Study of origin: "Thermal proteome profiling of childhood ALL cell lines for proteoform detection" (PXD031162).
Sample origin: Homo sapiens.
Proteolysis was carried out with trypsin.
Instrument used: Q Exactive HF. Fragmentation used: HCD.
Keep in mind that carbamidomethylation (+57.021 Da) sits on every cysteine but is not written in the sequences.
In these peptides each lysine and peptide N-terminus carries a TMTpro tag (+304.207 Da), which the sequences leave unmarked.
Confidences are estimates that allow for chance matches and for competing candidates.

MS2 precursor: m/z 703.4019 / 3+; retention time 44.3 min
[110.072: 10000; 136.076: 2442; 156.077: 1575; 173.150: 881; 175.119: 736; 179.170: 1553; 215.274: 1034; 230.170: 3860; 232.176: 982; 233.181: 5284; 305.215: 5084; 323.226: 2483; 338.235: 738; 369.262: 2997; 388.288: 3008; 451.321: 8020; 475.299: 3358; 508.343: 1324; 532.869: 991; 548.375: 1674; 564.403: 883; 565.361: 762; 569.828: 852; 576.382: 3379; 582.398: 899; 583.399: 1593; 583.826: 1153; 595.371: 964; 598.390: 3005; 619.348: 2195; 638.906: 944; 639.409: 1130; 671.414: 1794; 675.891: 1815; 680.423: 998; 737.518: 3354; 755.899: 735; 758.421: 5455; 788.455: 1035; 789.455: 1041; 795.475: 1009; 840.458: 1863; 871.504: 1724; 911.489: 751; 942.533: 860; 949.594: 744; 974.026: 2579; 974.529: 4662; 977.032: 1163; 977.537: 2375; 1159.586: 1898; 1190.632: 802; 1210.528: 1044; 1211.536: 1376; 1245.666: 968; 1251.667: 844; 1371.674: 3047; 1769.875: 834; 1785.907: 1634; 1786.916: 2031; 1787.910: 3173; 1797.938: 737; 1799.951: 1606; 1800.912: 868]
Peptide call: KPDGCAICFK
Assignment confidence: 0.99
Mods: only the fixed ones; Molecular formula: C75[13C]21H157N17[15N]6O24S2; Monoisotopic mass: 2107.1740 Da; Backbone bonds with an ion: 7 of 9; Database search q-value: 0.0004; Protein match: Protein angel homolog 2 (ANGEL2, Q5VTE6); Residues: 250-259; Observed mass: 2107.184 Da; Stretches of unproven order: P2-D3, G4-C5
Marked peaks: 451.321 [y1+ +K]; 598.390 [y2+ +F]; 758.421 [y3+ +C]; 871.504 [y4+ +I]; 942.533 [y5+ +A]; 1159.586 [y7+ +GC]; 1371.674 [y9+ +PD]; 737.518 [b1+ +K]; 369.262 [b1++]; 949.594 [b3+ +PD]; 475.299 [b3++]; 583.826 [b5++ +GC]; 619.348 [b6++ +A]; 675.891 [b7++ +I]; 755.899 [b8++ +C]; 305.215 [cleaved tag]